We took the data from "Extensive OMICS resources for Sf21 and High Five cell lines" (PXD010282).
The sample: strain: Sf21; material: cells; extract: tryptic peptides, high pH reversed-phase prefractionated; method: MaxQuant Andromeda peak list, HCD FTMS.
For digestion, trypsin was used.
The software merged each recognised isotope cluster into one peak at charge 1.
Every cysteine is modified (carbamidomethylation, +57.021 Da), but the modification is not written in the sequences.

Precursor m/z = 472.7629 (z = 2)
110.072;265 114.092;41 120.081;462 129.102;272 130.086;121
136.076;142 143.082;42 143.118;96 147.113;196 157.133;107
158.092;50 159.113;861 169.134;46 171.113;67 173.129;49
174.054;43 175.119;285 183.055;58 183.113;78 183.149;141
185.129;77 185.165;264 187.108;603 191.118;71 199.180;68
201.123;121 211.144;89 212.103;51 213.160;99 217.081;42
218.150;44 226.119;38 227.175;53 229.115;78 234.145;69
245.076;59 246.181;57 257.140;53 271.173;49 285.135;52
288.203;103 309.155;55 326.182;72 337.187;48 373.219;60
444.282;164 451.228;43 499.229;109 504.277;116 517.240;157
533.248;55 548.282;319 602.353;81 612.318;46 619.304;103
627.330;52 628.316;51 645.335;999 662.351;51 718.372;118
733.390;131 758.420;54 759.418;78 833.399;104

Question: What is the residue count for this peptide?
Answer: Number of residues: 8.

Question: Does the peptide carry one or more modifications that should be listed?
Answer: Yes, oxidation to kynurenine on W7.

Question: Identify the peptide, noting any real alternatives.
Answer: SVLPPNW(kyn)K
How sure: 0.90

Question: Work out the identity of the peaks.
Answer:
- y1-18, 129.102
- y1-17, 130.086
- y1, 147.113
- a2, 159.113
- b2, 187.108
- PPN internal, 309.155
- y2, 337.187
- y3, 451.228
- PPNW(kyn) internal, 499.229
- y4, 548.282
- y5, 645.335
- y6, 758.420

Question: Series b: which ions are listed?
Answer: b2.

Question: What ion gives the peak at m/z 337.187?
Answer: At m/z 337.187: y2, corresponding to the last 2 residues (WK), charge 1+.

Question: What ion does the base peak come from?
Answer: m/z 645.335 is y5: the last 5 residues (PPNWK), charge 1+.

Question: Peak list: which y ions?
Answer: y1, y2, y3, y4, y5 and y6.